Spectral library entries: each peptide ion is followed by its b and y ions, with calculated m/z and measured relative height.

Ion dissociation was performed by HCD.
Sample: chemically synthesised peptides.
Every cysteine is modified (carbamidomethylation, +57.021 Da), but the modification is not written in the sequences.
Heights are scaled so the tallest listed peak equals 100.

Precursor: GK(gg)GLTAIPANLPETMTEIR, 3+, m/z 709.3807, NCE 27
175.119	5	y1
288.203	4	y2
300.167	4	b2
417.246	1	y3
426.751	1	b8²⁺
470.272	3	b4
488.742	31	y8²⁺
518.293	5	y4
519.291	6	b10²⁺
545.284	3	y9²⁺
571.320	2	b5
575.833	7	b11²⁺
642.357	8	b6
649.334	5	y5
686.350	17	y12²⁺
742.893	2	y13²⁺
750.381	14	y6
755.441	39	b7
879.424	9	y7
885.477	3	y16²⁺
923.531	5	b9
976.477	100	y8
1037.574	16	b10
1089.561	4	y9
1150.658	12	b11
1203.604	4	y10
1371.694	5	y12

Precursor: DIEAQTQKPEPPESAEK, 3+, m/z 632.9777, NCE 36
147.113	11	y1
229.118	37	b2
276.155	6	y2
330.664	1	y6²⁺
347.193	5	y3
358.161	13	b3
379.190	8	y7²⁺
429.198	6	b4
434.225	15	y4
492.238	2	y9²⁺
556.285	7	y10²⁺
563.267	3	y5
660.320	18	y6
670.838	4	y12²⁺
734.868	2	y13²⁺
757.373	100	y7
770.386	6	y14²⁺
834.907	7	y15²⁺
886.415	3	y8
983.468	51	y9
1111.563	10	y10
1239.622	1	y11
1340.669	3	y12

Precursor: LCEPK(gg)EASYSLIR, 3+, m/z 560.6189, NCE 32
175.119	15	y1
274.122	40	b2
288.203	10	y2
326.195	3	y5²⁺
371.681	2	b5²⁺
401.287	14	y3
403.165	24	b3
436.203	1	b6²⁺
488.319	61	y4
500.217	2	b4
590.820	7	y9²⁺
639.346	100	y10²⁺
651.382	47	y5
738.414	74	y6
742.355	2	b5
783.883	6	y12²⁺
809.452	53	y7
871.398	2	b6
938.494	32	y8
942.435	2	b7
1029.467	1	b8
1180.632	3	y9
1277.685	8	y10

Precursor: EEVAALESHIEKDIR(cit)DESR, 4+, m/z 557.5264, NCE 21
259.092	6	b2
262.151	1	y2
358.161	1	b3
495.915	5	y12³⁺
506.221	1	y4
538.929	20	y13³⁺
576.623	56	y14³⁺
600.302	83	y15³⁺
623.982	100	y16³⁺
657.004	31	y17³⁺
807.890	1	y13²⁺

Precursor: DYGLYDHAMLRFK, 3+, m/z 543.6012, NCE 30
147.113	1	y1
279.098	11	b2
294.181	2	y2
336.119	8	b3
449.203	2	b4
450.282	2	y3
451.755	19	y7²⁺
509.269	7	y8²⁺
563.366	3	y4
590.800	25	y9²⁺
647.342	11	y10²⁺
675.853	100	y11²⁺
694.407	8	y5
757.385	2	y12²⁺
765.444	13	y6
902.503	6	y7
1017.530	4	y8
1180.593	1	y9

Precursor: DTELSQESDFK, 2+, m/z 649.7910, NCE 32
147.113	9	y1
217.082	26	b2
294.181	34	y2
346.124	32	b3
409.208	10	y3
420.690	1	y7²⁺
459.209	5	b4
496.240	23	y4
546.241	2	b5
625.283	22	y5
753.341	15	y6
840.373	100	y7
953.457	47	y8
1082.500	21	y9

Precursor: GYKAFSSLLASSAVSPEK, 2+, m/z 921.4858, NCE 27
147.113	8	y1
221.092	5	b2
276.155	4	y2
349.187	21	b3
373.208	78	y3
420.224	100	b4
460.240	75	y4
559.309	14	y5
567.293	63	b5
630.346	14	y6
654.325	29	b6
717.378	26	y7
735.385	2	b15²⁺
741.357	13	b7
804.410	50	y8
811.443	74	y16²⁺
848.433	5	b17²⁺
854.441	30	b8
875.447	83	y9
892.975	9	y17²⁺
967.525	34	b9
988.531	74	y10
1038.562	25	b10
1101.615	30	y11
1125.594	9	b11
1188.647	51	y12
1212.626	4	b12
1275.679	84	y13
1283.663	5	b13
1382.731	21	b14
1422.747	69	y14
1469.763	15	b15
1493.785	63	y15

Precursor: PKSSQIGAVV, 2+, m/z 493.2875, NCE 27
118.086	21	y1
217.155	32	y2
226.155	6	b2
313.187	1	b3
345.213	1	y4
349.695	1	b7²⁺
385.214	16	b8²⁺
434.748	10	b9²⁺
458.297	2	y5
528.278	6	b5
641.362	19	b6
698.383	9	b7
769.420	100	b8
868.489	39	b9
888.515	2	y9

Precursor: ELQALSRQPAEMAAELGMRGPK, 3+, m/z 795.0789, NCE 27
147.113	10	y1
243.134	12	b2
244.166	10	y2
301.187	14	y3
323.179	6	y6²⁺
371.193	18	b3
379.721	22	y7²⁺
442.230	18	b4
444.242	6	y8²⁺
457.288	8	y4
463.756	8	b8²⁺
479.761	28	y9²⁺
515.279	20	y10²⁺
547.801	10	b10²⁺
555.314	12	b5
580.799	24	y11²⁺
588.329	12	y5
612.323	54	b11²⁺
645.350	100	y6
677.843	30	b12²⁺
713.361	46	b13²⁺
729.366	22	y14²⁺
748.880	22	b14²⁺
758.434	62	y7
793.395	20	y15²⁺
798.447	14	b7
813.401	30	b15²⁺
869.943	8	b16²⁺
871.445	18	y16²⁺
887.477	50	y8
898.454	6	b17²⁺
914.961	34	y17²⁺
926.505	36	b8
958.514	68	y9
971.503	34	y18²⁺
1007.022	56	y19²⁺
1029.551	36	y10
1042.025	18	b19²⁺
1070.536	22	b20²⁺
1071.051	54	y20²⁺
1094.595	12	b10
1160.591	22	y11
1223.638	24	b11
1289.634	12	y12
1354.678	10	b12
1425.715	8	b13
1625.795	6	b15